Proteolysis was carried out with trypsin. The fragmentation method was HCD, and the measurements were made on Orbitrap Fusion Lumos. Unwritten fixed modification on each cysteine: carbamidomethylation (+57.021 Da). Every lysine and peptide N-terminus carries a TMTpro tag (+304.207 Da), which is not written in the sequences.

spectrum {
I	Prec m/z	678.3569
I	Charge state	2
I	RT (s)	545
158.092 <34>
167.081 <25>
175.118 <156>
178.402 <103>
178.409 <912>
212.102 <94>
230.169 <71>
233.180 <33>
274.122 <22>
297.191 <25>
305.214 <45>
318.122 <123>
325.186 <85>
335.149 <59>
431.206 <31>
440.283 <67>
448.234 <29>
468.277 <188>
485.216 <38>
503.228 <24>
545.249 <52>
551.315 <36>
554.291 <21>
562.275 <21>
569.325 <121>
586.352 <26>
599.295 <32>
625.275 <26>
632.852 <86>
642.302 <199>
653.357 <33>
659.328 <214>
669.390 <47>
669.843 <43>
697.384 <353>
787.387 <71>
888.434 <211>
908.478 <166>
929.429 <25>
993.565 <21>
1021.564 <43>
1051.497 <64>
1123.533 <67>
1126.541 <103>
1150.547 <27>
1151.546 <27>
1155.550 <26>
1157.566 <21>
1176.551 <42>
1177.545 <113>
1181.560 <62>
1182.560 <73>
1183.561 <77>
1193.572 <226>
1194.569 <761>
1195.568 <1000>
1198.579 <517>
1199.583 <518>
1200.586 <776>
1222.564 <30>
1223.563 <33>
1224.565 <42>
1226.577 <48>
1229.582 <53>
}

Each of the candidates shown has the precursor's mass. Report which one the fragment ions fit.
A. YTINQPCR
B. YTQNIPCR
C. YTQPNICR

Option: C; peptide: YTQPNICR. Totals of matched b and y ions: 7 for A, 9 for B and 12 for C.

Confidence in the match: very strong
Peak annotations:
m/z 158.092: y1-NH3
m/z 175.118: y1
m/z 305.214: intact tag
m/z 318.122: y2-NH3
m/z 325.186: int PNI
m/z 335.149: y2
m/z 431.206: y3-NH3
m/z 440.283: a1
m/z 448.234: y3
m/z 468.277: b1
m/z 485.216: int PNIC
m/z 545.249: y4-NH3
m/z 551.315: b2-H2O
m/z 562.275: y4
m/z 569.325: b2
m/z 642.302: y5-NH3
m/z 659.328: y5
m/z 669.390: a3
m/z 669.843: precursor-NH3^2
m/z 697.384: b3
m/z 787.387: y6
m/z 888.434: y7
m/z 908.478: b5
m/z 993.565: a6
m/z 1021.564: b6